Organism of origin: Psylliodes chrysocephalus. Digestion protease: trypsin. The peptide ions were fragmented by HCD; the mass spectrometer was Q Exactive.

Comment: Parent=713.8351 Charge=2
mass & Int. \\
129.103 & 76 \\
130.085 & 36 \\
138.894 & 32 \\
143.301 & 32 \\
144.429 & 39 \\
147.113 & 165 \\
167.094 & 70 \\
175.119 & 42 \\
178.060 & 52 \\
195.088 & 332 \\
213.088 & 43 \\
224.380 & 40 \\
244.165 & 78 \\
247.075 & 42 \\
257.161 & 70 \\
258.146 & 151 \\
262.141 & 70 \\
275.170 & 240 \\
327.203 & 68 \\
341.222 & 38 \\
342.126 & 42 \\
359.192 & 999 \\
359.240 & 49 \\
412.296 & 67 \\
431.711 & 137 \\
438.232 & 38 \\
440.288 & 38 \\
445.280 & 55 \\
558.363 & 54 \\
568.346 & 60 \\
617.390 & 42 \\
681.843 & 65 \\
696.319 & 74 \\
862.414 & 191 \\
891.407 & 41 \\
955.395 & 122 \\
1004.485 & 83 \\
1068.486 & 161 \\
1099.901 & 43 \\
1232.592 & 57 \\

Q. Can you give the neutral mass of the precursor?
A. Take the m/z, subtract 1.00728, multiply what remains by 2, and you get 1425.656 Da.

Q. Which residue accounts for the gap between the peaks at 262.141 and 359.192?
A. Gap 97.051: proline (P), residue mass 97.053.

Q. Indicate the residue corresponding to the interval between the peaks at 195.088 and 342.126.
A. For a gap of 147.038, the match is methionine (M) with oxidation, with residue mass 147.035.

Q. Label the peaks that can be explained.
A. {"y1+": 147.113, "y2+": 262.141, "y3+": 359.192, "y11+": 1232.592, "b2+": 195.088, "b3+": 342.126, "b9+": 955.395, "b10+": 1068.486, "y1-H2O+": 129.103, "y1-NH3+": 130.085, "b10-CH4SO+": 1004.485, "a2+": 167.094, "precursor-CH4SO++": 681.843, "internal-PD": 213.088}

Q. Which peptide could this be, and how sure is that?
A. GHM[+15.9949]NEAGELIPDK, probability 99%

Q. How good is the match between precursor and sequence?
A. The m/z should be 713.8352 in theory, so the error is -0.1 ppm.

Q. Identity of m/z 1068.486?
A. The ion observed at m/z 1068.486 is b10+. It represents the first 10 residues (GHMNEAGELI), charge 1+.